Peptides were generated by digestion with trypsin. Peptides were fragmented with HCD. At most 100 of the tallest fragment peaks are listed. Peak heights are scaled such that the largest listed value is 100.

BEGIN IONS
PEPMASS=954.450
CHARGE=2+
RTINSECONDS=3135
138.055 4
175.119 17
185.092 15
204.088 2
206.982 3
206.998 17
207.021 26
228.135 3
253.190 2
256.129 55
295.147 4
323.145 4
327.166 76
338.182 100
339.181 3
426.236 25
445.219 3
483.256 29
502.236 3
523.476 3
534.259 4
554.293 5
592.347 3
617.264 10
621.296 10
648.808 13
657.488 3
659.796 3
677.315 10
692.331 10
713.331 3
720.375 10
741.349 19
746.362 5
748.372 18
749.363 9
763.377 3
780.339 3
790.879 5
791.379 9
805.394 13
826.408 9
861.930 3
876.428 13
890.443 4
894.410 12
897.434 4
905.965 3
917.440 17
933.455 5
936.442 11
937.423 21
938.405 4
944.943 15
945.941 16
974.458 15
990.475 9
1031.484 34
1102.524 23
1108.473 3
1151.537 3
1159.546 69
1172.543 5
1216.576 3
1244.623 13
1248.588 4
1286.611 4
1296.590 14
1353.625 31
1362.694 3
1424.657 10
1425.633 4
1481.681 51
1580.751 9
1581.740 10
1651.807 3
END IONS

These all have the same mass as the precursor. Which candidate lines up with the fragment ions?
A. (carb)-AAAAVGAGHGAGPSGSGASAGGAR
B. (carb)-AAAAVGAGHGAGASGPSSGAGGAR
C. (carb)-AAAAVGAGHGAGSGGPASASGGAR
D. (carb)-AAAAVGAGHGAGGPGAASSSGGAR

Answer: D ((carb)-AAAAVGAGHGAGGPGAASSSGGAR). Matched b and y ions by option: 19 for A, 19 for B, 19 for C and 25 for D.

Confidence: very strong, 99%
Assigned peaks: 175.119 (y1+) | 228.135 (int. AVG) | 323.145 (int. GAGH) | 534.259 (y6+) | 621.296 (y7+) | 648.808 (y16++) | 677.315 (y17++) | 692.331 (y8+) | 741.349 (y19++) | 749.363 (b9+) | 763.377 (y9+) | 790.879 (y20++) | 826.408 (y21++) | 861.930 (y22++) | 897.434 (y23++) | 917.440 (y11+) | 945.941 (precursor-NH3++) | 974.458 (y12+) | 1031.484 (y13+) | 1102.524 (y14+) | 1159.546 (y15+) | 1216.576 (b16+) | 1296.590 (y16+) | 1353.625 (y17+) | 1424.657 (y18+) | 1481.681 (y19+) | 1580.751 (y20+) | 1651.807 (y21+)